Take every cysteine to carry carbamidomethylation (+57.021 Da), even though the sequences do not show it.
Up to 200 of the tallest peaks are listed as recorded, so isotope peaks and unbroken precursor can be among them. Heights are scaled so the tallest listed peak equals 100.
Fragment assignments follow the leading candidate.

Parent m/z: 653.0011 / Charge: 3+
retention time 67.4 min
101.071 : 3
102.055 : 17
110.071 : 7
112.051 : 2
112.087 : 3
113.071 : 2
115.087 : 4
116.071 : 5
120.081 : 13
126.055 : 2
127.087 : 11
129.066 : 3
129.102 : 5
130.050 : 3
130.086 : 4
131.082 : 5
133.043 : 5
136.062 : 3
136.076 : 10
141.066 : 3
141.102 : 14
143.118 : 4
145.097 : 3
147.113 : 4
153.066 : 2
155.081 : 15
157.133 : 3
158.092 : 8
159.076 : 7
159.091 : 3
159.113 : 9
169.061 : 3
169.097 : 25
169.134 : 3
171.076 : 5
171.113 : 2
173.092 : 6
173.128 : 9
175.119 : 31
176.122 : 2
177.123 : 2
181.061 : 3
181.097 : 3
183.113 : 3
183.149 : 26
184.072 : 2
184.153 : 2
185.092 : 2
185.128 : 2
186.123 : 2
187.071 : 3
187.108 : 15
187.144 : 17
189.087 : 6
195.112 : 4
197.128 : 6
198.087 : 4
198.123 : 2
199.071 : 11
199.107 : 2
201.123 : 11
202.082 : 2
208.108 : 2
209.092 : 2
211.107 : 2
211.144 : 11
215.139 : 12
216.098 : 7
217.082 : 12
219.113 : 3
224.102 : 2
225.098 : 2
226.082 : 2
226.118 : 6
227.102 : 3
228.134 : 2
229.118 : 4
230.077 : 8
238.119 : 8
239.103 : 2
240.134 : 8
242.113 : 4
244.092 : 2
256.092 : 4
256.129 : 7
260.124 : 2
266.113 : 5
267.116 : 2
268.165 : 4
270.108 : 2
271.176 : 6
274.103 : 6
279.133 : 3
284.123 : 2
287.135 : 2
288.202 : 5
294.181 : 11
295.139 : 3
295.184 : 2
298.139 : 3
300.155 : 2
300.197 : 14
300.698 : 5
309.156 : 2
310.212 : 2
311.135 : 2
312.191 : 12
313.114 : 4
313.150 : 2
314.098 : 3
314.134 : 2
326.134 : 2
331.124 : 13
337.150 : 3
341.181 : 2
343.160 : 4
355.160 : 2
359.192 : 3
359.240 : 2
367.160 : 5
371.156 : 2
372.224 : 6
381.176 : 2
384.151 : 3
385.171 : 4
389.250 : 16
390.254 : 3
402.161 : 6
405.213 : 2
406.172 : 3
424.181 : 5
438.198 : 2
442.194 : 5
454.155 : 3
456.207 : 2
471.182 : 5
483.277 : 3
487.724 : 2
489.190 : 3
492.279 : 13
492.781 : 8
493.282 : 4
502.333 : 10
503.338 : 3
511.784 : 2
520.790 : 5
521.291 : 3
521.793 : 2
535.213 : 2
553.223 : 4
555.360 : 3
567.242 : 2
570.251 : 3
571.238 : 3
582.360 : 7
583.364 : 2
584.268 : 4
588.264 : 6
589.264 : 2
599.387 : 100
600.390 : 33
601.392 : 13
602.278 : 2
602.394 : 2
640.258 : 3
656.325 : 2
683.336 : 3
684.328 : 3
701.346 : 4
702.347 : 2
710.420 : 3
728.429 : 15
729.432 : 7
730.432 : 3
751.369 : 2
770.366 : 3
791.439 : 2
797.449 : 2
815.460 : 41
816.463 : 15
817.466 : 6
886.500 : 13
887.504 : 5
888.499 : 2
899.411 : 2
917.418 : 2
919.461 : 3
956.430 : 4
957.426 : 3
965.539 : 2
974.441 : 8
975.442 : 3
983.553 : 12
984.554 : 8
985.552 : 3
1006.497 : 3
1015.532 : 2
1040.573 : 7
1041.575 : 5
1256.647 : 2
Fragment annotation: imm E (102.055) | imm R-NH3 (112.087) | internal-GP-CO (127.087) | internal-SA-CO (131.082) | internal-SA-H2O (141.066) | internal-AT-CO (145.097) | internal-GP (155.081) | y1-NH3 (158.092) | internal-SA (159.076) | a2 (159.113) | internal-EG-H2O (169.061) | b2-H2O (169.097) | internal-AT (173.092) | internal-LS-CO (173.128) | y1 (175.119) | y1 M+1 (176.122) | internal-LS-H2O (183.113) | internal-PI-CO (183.149) | internal-PI-CO M+1 (184.153) | y3-H2O²⁺ (186.123) | internal-EG (187.071) | b2 (187.108) | internal-IT-CO (187.144) | internal-SE-CO (189.087) | internal-IT-H2O (197.128) | internal-TN-H2O (198.087) | internal-SE-H2O (199.071) | internal-EP-CO (199.107) | internal-LS (201.123) | internal-ND-CO (202.082) | internal-EP-H2O (209.092) | internal-PI (211.144) | internal-IT (215.139) | internal-TN (216.098) | internal-SE (217.082) | internal-GPA (226.118) | internal-EP (227.102) | internal-DL (229.118) | internal-ND (230.077) | internal-PAS-H2O (238.119) | b3-H2O (240.134) | internal-SAT-H2O (242.113) | internal-SEG-H2O (256.092) | internal-PAS (256.129) | internal-SAT (260.124) | internal-EGP-H2O (266.113) | internal-EGP-H2O M+1 (267.116) | y2-NH3 (271.176) | internal-SEG (274.103) | internal-EGP (284.123) | internal-ATN (287.135) | y2 (288.202) | internal-PIT-H2O (294.181) | internal-PIT-H2O M+1 (295.184) | y5²⁺ (300.197) | y5²⁺ M+1 (300.698) | internal-PIT (312.191) | internal-TND-H2O (313.114) | internal-GPAS (313.150) | internal-SEP (314.134) | internal-TND (331.124) | b4-H2O (341.181) | internal-NDL (343.160) | internal-EGPA (355.160) | b4 (359.192) | internal-SEGP (371.156) | y3-NH3 (372.224) | internal-PASE (385.171) | y3 (389.250) | y3 M+1 (390.254) | internal-ATND (402.161) | b5-NH3 (456.207) | y9-H2O²⁺ (483.277) | y9²⁺ (492.279) | y9²⁺ M+1 (492.781) | y9²⁺ M+2 (493.282) | y4 (502.333) | y4 M+1 (503.338) | y10-H2O²⁺ (511.784) | y10²⁺ (520.790) | y10²⁺ M+1 (521.291) | y10²⁺ M+2 (521.793) | b6-H2O (570.251) | b6-NH3 (571.238) | y5-NH3 (582.360) | y5-NH3 M+1 (583.364) | b6 (588.264) | b6 M+1 (589.264) | y5 (599.387) | y5 M+1 (600.390) | y5 M+2 (601.392) | y5 M+3 (602.394) | b7-H2O (683.336) | b7 (701.346) | b7 M+1 (702.347) | y6-H2O (710.420) | y6 (728.429) | y6 M+1 (729.432) | y6 M+2 (730.432) | b8-H2O (770.366) | y7-H2O (797.449) | y7 (815.460) | y7 M+1 (816.463) | y7 M+2 (817.466) | y8 (886.500) | y8 M+1 (887.504) | b9-H2O (899.411) | b9 (917.418) | b10-H2O (956.430) | b10-H2O M+1 (957.426) | y9-H2O (965.539) | b10 (974.441) | b10 M+1 (975.442) | y9 (983.553) | y9 M+1 (984.554) | y9 M+2 (985.552) | y10 (1040.573) | y10 M+1 (1041.575) | y12 (1256.647)
What it could be:
  VSATNDLSEGPASEPITIR	0.99
Elemental formula: C82H137N23O32
Calculated mass: 1955.9800 Da
Bonds covered: 14 of 18
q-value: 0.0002
Protein: Uncharacterized protein (Bma-dig-1, A0A4E9F4E4)
Position in protein: 1181-1199
Species: Brugia malayi
Measured neutral mass: 1955.981 Da

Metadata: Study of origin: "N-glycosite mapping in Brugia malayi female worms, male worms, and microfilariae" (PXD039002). The sample was obtained from Brugia malayi. Recorded for this sample: material: microfilariae; time: microfilariae; treatment: PNGase F deglycosylation in 18O water; extract: total tryptic peptides (no enrichment). Proteins were subjected to digestion with trypsin. Fragment spectra were generated by HCD and measured on Q Exactive.